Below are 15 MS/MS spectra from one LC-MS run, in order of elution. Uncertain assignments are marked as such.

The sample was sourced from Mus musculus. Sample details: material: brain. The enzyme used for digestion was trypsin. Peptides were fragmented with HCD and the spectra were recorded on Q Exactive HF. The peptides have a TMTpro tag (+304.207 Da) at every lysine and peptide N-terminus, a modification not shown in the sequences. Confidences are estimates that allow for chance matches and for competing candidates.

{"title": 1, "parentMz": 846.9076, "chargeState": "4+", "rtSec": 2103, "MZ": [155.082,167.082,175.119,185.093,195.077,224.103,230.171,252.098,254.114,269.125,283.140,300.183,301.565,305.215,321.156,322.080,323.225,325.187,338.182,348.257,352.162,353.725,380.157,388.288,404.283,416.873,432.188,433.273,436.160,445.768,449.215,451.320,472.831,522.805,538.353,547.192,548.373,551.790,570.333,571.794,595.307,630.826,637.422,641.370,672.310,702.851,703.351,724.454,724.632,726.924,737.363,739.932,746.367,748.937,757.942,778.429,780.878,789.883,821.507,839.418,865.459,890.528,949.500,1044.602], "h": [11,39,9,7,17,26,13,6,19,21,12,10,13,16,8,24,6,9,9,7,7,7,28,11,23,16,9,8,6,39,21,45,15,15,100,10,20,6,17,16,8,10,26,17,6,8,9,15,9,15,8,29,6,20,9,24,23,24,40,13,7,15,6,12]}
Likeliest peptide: GAHAHSGPT[Phospho]SAGSSSVPSPGQPGS[Phospho]PSVSK selected as M+1 (prob. 70%); or GAHAHS[Phospho]GPTSAGSSSVPSPGQPGS[Phospho]PSVSK selected as M+1 (prob. 20%); or GAHAHSGPTS[Phospho]AGSSSVPSPGQPGS[Phospho]PSVSK selected as M+1 (prob. 10%)
Measured neutral mass: 3383.601 Da (M+1 peak)
Assignments under the best match: int(GP) (155.08) | int(PS-H2O) (167.08) | int(PS) (185.09) | int(PGQ) (283.14) | whole tag (305.22) | int(PGS[Phospho]) (322.08) | y_4-H2O²⁺ (353.73) | b_2 (433.27) | y_6-H3PO4²⁺ (445.77) | y_1 (451.32) | y_8-H3PO4²⁺ (522.81) | y_2 (538.35) | b_9-H3PO4²⁺ (551.79) | b_3 (570.33) | y_8²⁺ (571.79) | b_10-H3PO4²⁺ (595.31) | b_11-H3PO4²⁺ (630.83) | y_3 (637.42) | b_4 (641.37) | b_13-H3PO4²⁺ (702.85) | b_13-H3PO4²⁺ isotope (703.35) | y_4 (724.45) | b_14-H3PO4²⁺ (746.37) | b_5 (778.43) | b_15-H3PO4²⁺ (789.88) | y_5 (821.51) | b_16-H3PO4²⁺ (839.42) | b_6 (865.46) | y_6-H3PO4 (890.53) | y_8-H3PO4 (1044.60)

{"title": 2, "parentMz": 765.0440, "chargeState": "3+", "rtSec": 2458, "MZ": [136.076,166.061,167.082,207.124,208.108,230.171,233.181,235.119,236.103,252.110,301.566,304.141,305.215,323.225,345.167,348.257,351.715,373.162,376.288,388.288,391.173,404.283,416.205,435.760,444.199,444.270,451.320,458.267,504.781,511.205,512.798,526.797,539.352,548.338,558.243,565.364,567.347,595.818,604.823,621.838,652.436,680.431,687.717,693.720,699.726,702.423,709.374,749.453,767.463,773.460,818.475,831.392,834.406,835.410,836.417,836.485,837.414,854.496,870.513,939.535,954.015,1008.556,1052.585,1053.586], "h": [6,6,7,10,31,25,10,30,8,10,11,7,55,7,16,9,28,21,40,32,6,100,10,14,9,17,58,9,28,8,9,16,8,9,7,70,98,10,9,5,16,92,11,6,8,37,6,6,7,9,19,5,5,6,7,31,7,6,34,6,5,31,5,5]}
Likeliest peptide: VYISSPHS[Phospho]S[Phospho]PAHNK selected as M+1 (prob. 85%); or VYISS[Phospho]PHSS[Phospho]PAHNK selected as M+1 (prob. 10%)
Measured neutral mass: 2292.110 Da (M+1 peak)
Assignments under the best match: Imm-Y (136.08) | int(PH-CO) (207.12) | int(PH) (235.12) | int(HN) (252.11) | whole tag (305.22) | y_3²⁺ (351.72) | a_1 (376.29) | b_1 (404.28) | y_5²⁺ (435.76) | y_1 (451.32) | a_2 (539.35) | y_2-NH3 (548.34) | y_2 (565.36) | b_2 (567.35) | a_3 (652.44) | b_3 (680.43) | y_3 (702.42) | b_4-H2O (749.45) | b_4 (767.46) | y_4 (773.46) | b_5-H2O (836.49) | b_5 (854.50) | y_5 (870.51) | y_6-H3PO4 (939.54)

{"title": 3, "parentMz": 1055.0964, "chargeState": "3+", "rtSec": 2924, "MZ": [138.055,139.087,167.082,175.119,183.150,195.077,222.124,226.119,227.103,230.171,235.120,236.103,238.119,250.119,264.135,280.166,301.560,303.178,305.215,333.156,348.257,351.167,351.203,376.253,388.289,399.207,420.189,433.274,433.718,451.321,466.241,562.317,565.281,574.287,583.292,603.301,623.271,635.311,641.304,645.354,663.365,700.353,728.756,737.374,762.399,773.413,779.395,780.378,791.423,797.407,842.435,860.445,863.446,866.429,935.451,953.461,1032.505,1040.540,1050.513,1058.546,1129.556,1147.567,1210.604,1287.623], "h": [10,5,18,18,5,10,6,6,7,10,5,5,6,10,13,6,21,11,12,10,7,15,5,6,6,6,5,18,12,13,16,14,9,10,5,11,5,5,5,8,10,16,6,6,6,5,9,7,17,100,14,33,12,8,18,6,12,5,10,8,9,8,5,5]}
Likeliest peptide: QETQS[Phospho]PTM[Oxidation]S[Phospho]PLAS[Phospho]PPSS[Phospho]PPHYQR (prob. 90%)
Mass error: +4.4 ppm
Measured neutral mass: 3162.267 Da
Assignments: y_1 (175.12) | int(PH) (235.12) | y_2 (303.18) | whole tag (305.22) | y_6²⁺ (399.21) | b_1 (433.27) | y_7-H3PO4²⁺ (433.72) | y_3 (466.24) | b_2 (562.32) | y_10-H3PO4²⁺ (574.29) | y_4 (603.30) | y_10²⁺ (623.27) | b_3-H2O (645.35) | b_3 (663.37) | y_5 (700.35) | b_4-H2O (773.41) | y_6-NH3 (780.38) | b_4 (791.42) | y_6 (797.41) | b_5-H3PO4 (860.45) | y_7-H3PO4 (866.43) | y_8-H3PO4 (953.46) | y_9-H3PO4 (1050.51) | b_7-H3PO4 (1058.55) | y_10-H3PO4 (1147.57)

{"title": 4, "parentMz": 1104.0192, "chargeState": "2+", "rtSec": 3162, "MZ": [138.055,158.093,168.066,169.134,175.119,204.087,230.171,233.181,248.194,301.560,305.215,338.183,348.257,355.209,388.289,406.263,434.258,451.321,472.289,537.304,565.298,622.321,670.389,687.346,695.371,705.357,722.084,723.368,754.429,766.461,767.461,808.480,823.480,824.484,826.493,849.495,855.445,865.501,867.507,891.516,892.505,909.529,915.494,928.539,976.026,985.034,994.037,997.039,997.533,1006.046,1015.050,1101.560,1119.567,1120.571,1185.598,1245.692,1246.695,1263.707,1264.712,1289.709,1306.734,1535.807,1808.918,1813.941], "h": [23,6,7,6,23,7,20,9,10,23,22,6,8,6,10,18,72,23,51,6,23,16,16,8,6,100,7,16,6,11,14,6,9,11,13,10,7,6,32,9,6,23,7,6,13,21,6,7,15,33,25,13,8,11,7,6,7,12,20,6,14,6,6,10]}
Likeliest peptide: EMGT[Phospho]PLADT[Phospho]PTRPVTR selected as M+1 (prob. 45%); or EMGTPLADT[Phospho]PT[Phospho]RPVTR selected as M+1 (prob. 40%)
Measured neutral mass: 2206.024 Da (M+1 peak)
Assignments under the best match: y_1-NH3 (158.09) | y_1 (175.12) | whole tag (305.22) | int(PTR) (355.21) | a_1 (406.26) | b_1 (434.26) | y_4 (472.29) | a_2 (537.30) | b_2 (565.30) | b_3 (622.32) | b_4-H3PO4 (705.36) | y_7-H2O (808.48) | y_7 (826.49) | y_8-H3PO4 (909.53) | b_6-H3PO4 (915.49) | b_8-H3PO4 (1101.56)

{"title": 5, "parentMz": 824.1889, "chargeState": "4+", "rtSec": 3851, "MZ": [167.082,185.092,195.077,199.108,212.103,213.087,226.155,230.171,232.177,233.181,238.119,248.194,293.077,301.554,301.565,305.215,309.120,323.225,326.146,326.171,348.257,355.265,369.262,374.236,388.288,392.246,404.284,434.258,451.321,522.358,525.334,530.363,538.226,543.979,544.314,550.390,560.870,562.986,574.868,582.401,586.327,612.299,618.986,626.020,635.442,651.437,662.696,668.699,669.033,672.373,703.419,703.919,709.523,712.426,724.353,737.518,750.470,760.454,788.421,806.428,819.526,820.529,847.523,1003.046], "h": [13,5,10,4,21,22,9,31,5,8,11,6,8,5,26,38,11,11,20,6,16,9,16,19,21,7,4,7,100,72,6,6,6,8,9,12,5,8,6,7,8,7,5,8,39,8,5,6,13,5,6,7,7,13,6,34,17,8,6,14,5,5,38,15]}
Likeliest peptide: KPNTVSTSHSGSFT[Phospho]PNNPDLAK selected as M+2 (prob. 35%); or KPNTVSTSHS[Phospho]GSFTPNNPDLAK selected as M+2 (prob. 15%); or KPNTVS[Phospho]TSHSGSFTPNNPDLAK selected as M+2 (prob. 10%); or KPNTVSTSHSGS[Phospho]FTPNNPDLAK selected as M+2 (prob. 10%)
Measured neutral mass: 3292.726 Da (M+2 peak)
Assignments under the best match: int(PD-CO) (185.09) | int(PN) (212.10) | int(PD) (213.09) | whole tag (305.22) | int(TSH) (326.15) | int(PDL) (326.17) | b_1²⁺ (369.26) | y_1 (451.32) | y_2 (522.36) | b_4²⁺ (525.33) | int(PNNPD) (538.23) | b_5²⁺ (574.87) | y_3 (635.44) | b_8-H2O²⁺ (703.42) | b_8-H2O²⁺ isotope (703.92) | a_1 (709.52) | b_8²⁺ (712.43) | b_1 (737.52) | y_4 (750.47) | y_5 (847.52)

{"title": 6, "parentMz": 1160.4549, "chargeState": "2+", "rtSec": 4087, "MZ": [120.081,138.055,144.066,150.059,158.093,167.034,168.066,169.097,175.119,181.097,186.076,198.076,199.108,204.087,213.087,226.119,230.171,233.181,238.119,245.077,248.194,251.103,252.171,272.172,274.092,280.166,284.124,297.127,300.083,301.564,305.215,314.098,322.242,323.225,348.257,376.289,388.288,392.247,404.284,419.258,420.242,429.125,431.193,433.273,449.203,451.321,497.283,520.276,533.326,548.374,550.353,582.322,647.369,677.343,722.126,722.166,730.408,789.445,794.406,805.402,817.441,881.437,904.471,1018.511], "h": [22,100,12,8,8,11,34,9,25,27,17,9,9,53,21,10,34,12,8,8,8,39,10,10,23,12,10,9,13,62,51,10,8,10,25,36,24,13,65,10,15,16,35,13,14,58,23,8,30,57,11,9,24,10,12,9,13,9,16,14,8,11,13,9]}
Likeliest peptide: VENM[Oxidation]SSNQDGNDS[Phospho]DEFM selected as M+1 (prob. 30%); or VENM[Oxidation]SS[Phospho]NQDGNDSDEFM selected as M+1 (prob. 20%)
Measured neutral mass: 2318.895 Da (M+1 peak)
Assignments under the best match: Imm-F (120.08) | y_1 (150.06) | y_2 (297.13) | whole tag (305.22) | a_1 (376.29) | b_1 (404.28) | b_2 (533.33) | b_3 (647.37) | b_4-CH4SO (730.41) | b_4 (794.41) | b_5-CH4SO (817.44) | b_5 (881.44) | b_6-CH4SO (904.47) | b_7-CH4SO (1018.51)

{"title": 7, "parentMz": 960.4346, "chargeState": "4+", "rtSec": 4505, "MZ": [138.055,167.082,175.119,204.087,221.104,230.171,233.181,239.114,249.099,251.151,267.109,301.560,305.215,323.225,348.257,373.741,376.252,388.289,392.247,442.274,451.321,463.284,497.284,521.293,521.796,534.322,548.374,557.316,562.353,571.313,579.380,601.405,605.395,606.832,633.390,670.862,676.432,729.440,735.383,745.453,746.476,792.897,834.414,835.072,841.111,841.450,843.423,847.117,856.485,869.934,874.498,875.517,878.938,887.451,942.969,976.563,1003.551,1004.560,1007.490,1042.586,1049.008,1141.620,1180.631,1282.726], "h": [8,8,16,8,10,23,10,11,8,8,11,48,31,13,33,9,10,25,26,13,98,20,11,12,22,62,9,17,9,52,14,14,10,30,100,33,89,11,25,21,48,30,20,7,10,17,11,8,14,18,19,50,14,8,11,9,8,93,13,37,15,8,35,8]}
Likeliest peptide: SAAVLEEHAQEDTAQET[Phospho]HLSS[Phospho]PAES[Phospho]PQK (prob. 55%); or SAAVLEEHAQEDTAQETHLS[Phospho]S[Phospho]PAES[Phospho]PQK (prob. 15%); or SAAVLEEHAQEDTAQET[Phospho]HLS[Phospho]SPAES[Phospho]PQK (prob. 10%); or SAAVLEEHAQEDT[Phospho]AQETHLSS[Phospho]PAES[Phospho]PQK (prob. 10%)
Measured neutral mass: 3837.709 Da
Assignments under the best match: int(EH-CO) (239.11) | int(EH-H2O) (249.10) | int(HL) (251.15) | int(EH) (267.11) | whole tag (305.22) | b_1 (392.25) | y_1 (451.32) | b_2 (463.28) | y_7-H3PO4²⁺ (521.80) | b_3 (534.32) | y_2-NH3 (562.35) | b_8²⁺ (571.31) | y_2 (579.38) | a_4 (605.40) | b_9²⁺ (606.83) | b_4 (633.39) | b_10²⁺ (670.86) | y_3 (676.43) | b_11²⁺ (735.38) | y_4-H3PO4 (745.45) | b_5 (746.48) | b_12²⁺ (792.90) | b_13-H2O²⁺ (834.41) | y_4 (843.42) | b_14-H2O²⁺ (869.93) | y_5-H3PO4 (874.50) | b_6 (875.52) | b_14²⁺ (878.94) | b_15²⁺ (942.97) | a_7 (976.56) | b_7 (1004.56) | b_16²⁺ (1007.49) | y_7-H3PO4 (1042.59) | b_17-H3PO4²⁺ (1049.01) | b_8 (1141.62)

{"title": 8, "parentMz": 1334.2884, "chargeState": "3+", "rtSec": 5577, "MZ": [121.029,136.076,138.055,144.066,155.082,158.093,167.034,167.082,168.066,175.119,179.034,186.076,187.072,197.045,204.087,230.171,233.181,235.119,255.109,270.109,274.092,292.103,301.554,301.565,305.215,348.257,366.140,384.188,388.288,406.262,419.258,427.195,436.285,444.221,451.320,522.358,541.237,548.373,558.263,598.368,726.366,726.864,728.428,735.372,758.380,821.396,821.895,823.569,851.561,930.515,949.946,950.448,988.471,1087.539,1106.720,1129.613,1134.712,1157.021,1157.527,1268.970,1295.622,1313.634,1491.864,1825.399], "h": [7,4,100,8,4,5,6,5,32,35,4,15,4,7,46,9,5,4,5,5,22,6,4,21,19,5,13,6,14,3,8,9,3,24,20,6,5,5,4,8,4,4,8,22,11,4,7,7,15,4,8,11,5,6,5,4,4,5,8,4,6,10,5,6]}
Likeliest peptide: NKPSVLEDS[Phospho]S[Phospho]FEGAEGDRPEVTESINPGDR selected as M+1 (prob. 85%)
Measured neutral mass: 3999.843 Da (M+1 peak)
Assignments: y_1-NH3 (158.09) | y_1 (175.12) | int(PGD) (270.11) | whole tag (305.22) | b_1 (419.26) | y_4-NH3 (427.20) | y_4 (444.22) | y_5-NH3 (541.24) | y_5 (558.26) | y_13-H2O²⁺ (726.37) | y_13-NH3²⁺ (726.86) | y_13²⁺ (735.37) | y_7 (758.38) | y_15²⁺ (821.40) | y_15²⁺ isotope (821.90) | a_2 (823.57) | b_2 (851.56) | y_18²⁺ (949.95) | y_18²⁺ isotope (950.45) | y_9 (988.47) | y_10 (1087.54) | a_5 (1106.72) | b_5 (1134.71) | y_12-H2O (1295.62) | y_12 (1313.63) | b_8 (1491.86)

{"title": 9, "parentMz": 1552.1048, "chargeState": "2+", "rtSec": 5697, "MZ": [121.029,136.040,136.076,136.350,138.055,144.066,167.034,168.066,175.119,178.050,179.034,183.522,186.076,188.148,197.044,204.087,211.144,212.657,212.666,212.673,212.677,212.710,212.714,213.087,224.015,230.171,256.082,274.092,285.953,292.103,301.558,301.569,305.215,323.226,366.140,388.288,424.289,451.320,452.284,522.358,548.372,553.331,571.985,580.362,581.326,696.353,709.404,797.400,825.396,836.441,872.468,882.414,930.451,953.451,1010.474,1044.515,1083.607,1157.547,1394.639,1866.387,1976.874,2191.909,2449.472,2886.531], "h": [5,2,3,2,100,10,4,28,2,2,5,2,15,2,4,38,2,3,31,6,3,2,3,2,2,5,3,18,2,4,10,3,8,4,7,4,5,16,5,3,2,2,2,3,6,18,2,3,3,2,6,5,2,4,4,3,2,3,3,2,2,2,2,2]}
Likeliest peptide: FEDEGAGFEES[Phospho]S[Phospho]ET[Phospho]GDYEEK (prob. 90%)
Mass error: +3.5 ppm
Measured neutral mass: 3102.195 Da
Assignments: Imm-Y (136.08) | whole tag (305.22) | a_1 (424.29) | y_1 (451.32) | b_1 (452.28) | a_2 (553.33) | y_2 (580.36) | b_2 (581.33) | b_3 (696.35) | y_3 (709.40) | a_4 (797.40) | b_4 (825.40) | y_4 (872.47) | b_5 (882.41) | b_6 (953.45) | b_7 (1010.47) | y_6 (1044.52) | b_8 (1157.55)

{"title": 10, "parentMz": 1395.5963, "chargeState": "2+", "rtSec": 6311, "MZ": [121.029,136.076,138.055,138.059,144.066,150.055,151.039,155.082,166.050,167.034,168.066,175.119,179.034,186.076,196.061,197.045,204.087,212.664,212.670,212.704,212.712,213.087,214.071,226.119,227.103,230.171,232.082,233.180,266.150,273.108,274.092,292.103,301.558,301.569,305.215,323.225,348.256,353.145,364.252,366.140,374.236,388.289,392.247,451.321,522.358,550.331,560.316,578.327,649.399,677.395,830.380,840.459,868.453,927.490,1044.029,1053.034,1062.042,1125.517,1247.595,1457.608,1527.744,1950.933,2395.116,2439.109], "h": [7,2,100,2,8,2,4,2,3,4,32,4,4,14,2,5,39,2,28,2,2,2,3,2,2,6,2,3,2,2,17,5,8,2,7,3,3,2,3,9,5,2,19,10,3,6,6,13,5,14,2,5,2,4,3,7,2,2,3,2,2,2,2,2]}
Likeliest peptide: SWVYSPLHYS[Phospho]ARPASDGES[Phospho]DT selected as M+1 (prob. 20%); or SWVYSPLHYS[Phospho]ARPAS[Phospho]DGESDT selected as M+1 (prob. 15%); or SWVYSPLHYSARPAS[Phospho]DGES[Phospho]DT selected as M+1 (prob. 10%); or SWVYSPLHY[Phospho]SARPAS[Phospho]DGESDT selected as M+1 (prob. 10%)
Measured neutral mass: 2789.178 Da (M+1 peak)
Assignments under the best match: Imm-Y (136.08) | whole tag (305.22) | a_1 (364.25) | b_1 (392.25) | a_2 (550.33) | b_2-H2O (560.32) | b_2 (578.33) | a_3 (649.40) | b_3 (677.40) | b_4 (840.46) | b_5 (927.49)

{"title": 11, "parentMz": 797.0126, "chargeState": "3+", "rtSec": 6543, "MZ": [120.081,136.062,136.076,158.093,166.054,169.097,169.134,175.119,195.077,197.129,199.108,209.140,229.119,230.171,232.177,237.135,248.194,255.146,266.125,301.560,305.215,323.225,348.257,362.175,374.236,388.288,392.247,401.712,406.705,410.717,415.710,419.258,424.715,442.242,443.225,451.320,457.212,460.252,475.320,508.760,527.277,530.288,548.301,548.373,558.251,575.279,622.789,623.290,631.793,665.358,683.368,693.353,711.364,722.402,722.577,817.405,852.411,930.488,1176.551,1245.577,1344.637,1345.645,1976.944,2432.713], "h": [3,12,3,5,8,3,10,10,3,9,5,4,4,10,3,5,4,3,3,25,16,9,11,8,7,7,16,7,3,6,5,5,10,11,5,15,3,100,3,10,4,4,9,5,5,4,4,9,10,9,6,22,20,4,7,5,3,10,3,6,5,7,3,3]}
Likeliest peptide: SSS[Phospho]YHVS[Phospho]MDLLEDPTSR selected as M+1 (prob. 65%); or SS[Phospho]SYHVS[Phospho]MDLLEDPTSR selected as M+1 (prob. 25%); or S[Phospho]SSYHVS[Phospho]MDLLEDPTSR selected as M+1 (prob. 5%)
Measured neutral mass: 2388.016 Da (M+1 peak)
Assignments under the best match: Imm-Y (136.08) | y_1-NH3 (158.09) | y_1 (175.12) | int(PT) (199.11) | int(HV-CO) (209.14) | int(DL) (229.12) | int(HV) (237.14) | whole tag (305.22) | b_1 (392.25) | b_5-H3PO4²⁺ (424.72) | y_4-H2O (442.24) | y_4-NH3 (443.23) | y_4 (460.25) | b_3-H3PO4 (548.30) | y_5-NH3 (558.25) | y_5 (575.28) | y_11-H3PO4²⁺ (623.29) | b_4-H3PO4 (711.36) | y_7 (817.41) | y_8 (930.49) | y_10 (1176.55) | y_11-H3PO4 (1245.58) | y_12-H3PO4 (1344.64) | y_12-H3PO4 isotope (1345.65)

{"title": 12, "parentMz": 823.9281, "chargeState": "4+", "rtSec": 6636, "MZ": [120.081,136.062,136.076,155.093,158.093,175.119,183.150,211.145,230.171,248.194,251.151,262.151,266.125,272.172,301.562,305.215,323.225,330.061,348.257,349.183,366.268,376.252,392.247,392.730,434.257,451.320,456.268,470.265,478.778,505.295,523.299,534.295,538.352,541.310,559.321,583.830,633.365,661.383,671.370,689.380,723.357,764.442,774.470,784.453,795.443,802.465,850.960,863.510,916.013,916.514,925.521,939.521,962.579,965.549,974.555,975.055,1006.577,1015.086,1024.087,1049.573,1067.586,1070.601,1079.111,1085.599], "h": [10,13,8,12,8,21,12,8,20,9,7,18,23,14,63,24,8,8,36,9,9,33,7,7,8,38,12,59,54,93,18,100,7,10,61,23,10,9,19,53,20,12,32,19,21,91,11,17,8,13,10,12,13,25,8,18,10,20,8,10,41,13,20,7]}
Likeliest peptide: AEPSLHQVVLQPSRLS[Phospho]PLTQS[Phospho]PLSSR selected as M+1 (prob. 40%); or AEPSLHQVVLQPSRLSPLT[Phospho]QS[Phospho]PLSSR selected as M+1 (prob. 25%); or AEPSLHQVVLQPS[Phospho]RLS[Phospho]PLTQSPLSSR selected as M+1 (prob. 15%); or AEPSLHQVVLQPS[Phospho]RLSPLTQS[Phospho]PLSSR selected as M+1 (prob. 10%)
Measured neutral mass: 3291.683 Da (M+1 peak)
Assignments under the best match: y_1-NH3 (158.09) | y_1 (175.12) | int(PL-CO) (183.15) | int(PL) (211.15) | int(LH) (251.15) | y_2 (262.15) | int(HQ) (266.13) | whole tag (305.22) | a_1 (348.26) | y_3 (349.18) | b_1 (376.25) | b_6²⁺ (470.27) | b_2 (505.30) | b_7²⁺ (534.30) | y_5-H2O (541.31) | y_5 (559.32) | b_8²⁺ (583.83) | b_9²⁺ (633.37) | a_4 (661.38) | b_4-H2O (671.37) | b_4 (689.38) | a_5 (774.47) | b_5-H2O (784.45) | b_5 (802.47) | b_6 (939.52) | b_16-H3PO4²⁺ (1015.09) | b_7-H2O (1049.57) | b_7 (1067.59)

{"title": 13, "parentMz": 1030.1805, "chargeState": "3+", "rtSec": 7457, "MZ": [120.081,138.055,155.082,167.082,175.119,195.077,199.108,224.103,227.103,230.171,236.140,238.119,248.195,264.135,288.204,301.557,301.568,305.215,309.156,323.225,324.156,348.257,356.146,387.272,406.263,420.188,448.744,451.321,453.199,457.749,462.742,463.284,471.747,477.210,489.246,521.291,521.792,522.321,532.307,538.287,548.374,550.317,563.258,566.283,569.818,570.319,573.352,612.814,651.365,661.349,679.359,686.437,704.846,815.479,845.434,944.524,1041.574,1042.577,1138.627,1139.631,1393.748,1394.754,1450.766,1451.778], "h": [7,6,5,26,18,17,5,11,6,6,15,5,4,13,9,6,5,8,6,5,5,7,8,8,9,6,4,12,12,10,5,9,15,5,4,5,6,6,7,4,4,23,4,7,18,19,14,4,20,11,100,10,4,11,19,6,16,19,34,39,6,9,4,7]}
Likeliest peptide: TGSEPS[Phospho]PPQGGGSLGPSAPPEEIWVLR selected as M+2 (prob. 99%)
Measured neutral mass: 3087.520 Da (M+2 peak)
Assignments: int(GP) (155.08) | y_1 (175.12) | int(EP-CO) (199.11) | int(EP) (227.10) | y_2 (288.20) | whole tag (305.22) | int(PPE) (324.16) | int(PEE) (356.15) | y_3 (387.27) | b_1 (406.26) | int(PPEE) (453.20) | b_2 (463.28) | y_8²⁺ (521.29) | y_8²⁺ isotope (521.79) | a_3 (522.32) | b_3-H2O (532.31) | b_3 (550.32) | int(PPEEI) (566.28) | y_9²⁺ (569.82) | y_9²⁺ isotope (570.32) | y_4 (573.35) | a_4 (651.37) | b_4-H2O (661.35) | b_4 (679.36) | y_5 (686.44) | y_6 (815.48) | b_6-H3PO4 (845.43) | y_7 (944.52) | y_8 (1041.57) | y_8 isotope (1042.58) | y_9 (1138.63) | y_9 isotope (1139.63) | y_12 (1393.75) | y_12 isotope (1394.75) | y_13 (1450.77) | y_13 isotope (1451.78)

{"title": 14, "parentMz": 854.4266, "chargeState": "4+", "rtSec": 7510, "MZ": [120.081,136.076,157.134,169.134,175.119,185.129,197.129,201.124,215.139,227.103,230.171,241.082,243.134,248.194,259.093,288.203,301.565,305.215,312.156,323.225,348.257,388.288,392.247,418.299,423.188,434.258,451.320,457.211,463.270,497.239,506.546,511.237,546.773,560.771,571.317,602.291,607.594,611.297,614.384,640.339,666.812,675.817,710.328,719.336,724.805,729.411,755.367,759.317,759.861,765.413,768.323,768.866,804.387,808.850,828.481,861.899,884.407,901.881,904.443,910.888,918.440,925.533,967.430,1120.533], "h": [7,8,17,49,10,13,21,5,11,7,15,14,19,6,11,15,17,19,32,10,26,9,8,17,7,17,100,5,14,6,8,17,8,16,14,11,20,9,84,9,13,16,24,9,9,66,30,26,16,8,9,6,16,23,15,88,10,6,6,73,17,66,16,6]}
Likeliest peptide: EHSN[Deamidated]EHVT[Phospho]ESVADLLALEEPVDYK selected as M+1 (prob. 90%)
Measured neutral mass: 3413.677 Da (M+1 peak)
Assignments: Imm-Y (136.08) | int(LA-CO) (157.13) | int(PV-CO) (169.13) | int(LA) (185.13) | int(PV) (197.13) | int(LE-CO) (215.14) | int(EP) (227.10) | int(EE-H2O) (241.08) | int(LE) (243.13) | int(EE) (259.09) | whole tag (305.22) | int(PVD) (312.16) | b_1 (434.26) | y_1 (451.32) | y_5²⁺ (463.27) | b_6-H2O²⁺ (511.24) | b_7-H2O²⁺ (560.77) | b_2 (571.32) | b_13³⁺ (607.59) | b_8-H3PO4²⁺ (611.30) | y_2 (614.38) | b_3-H2O (640.34) | b_9-H3PO4²⁺ (675.82) | b_10-H3PO4²⁺ (719.34) | b_9²⁺ (724.81) | y_3 (729.41) | b_4-H2O (755.37) | b_10-H2O²⁺ (759.32) | b_10²⁺ (768.32) | b_11-H3PO4²⁺ (768.87) | b_12-H3PO4²⁺ (804.39) | b_11-H2O²⁺ (808.85) | y_4 (828.48) | b_13-H3PO4²⁺ (861.90) | b_5-H2O (884.41) | b_13-H2O²⁺ (901.88) | b_13²⁺ (910.89) | b_14-H3PO4²⁺ (918.44) | y_5 (925.53) | b_14²⁺ (967.43) | b_7-H2O (1120.53)

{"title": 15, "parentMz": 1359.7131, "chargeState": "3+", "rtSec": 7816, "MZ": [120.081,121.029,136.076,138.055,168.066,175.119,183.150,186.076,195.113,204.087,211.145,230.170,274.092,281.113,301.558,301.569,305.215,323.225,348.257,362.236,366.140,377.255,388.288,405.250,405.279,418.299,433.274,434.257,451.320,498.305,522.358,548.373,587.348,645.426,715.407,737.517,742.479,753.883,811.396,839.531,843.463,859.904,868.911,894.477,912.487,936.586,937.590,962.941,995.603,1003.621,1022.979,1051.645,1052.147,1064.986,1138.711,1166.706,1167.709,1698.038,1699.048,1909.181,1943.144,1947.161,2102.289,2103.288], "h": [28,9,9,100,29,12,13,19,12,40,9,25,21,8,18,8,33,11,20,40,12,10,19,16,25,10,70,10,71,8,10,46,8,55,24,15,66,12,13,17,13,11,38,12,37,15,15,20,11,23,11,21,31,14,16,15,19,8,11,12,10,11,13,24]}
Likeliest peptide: GAPGQQS[Phospho]PGGM[Oxidation]DS[Phospho]PLLPPPLPLLRPGGAPPPPPK selected as M+2 (prob. 90%)
Measured neutral mass: 4076.117 Da (M+2 peak)
Assignments: whole tag (305.22) | b_1 (362.24) | int(LPPP) (405.25) | a_2 (405.28) | b_2 (433.27) | y_1 (451.32) | y_2 (548.37) | b_4 (587.35) | y_3 (645.43) | b_5 (715.41) | y_4 (742.48) | y_5 (839.53) | b_6 (843.46) | b_7-H3PO4 (912.49) | y_6 (936.59) | y_6 isotope (937.59) | y_18²⁺ (1051.65) | y_18²⁺ isotope (1052.15) | y_14 (1698.04) | y_14 isotope (1699.05) | y_18 (2102.29) | y_18 isotope (2103.29)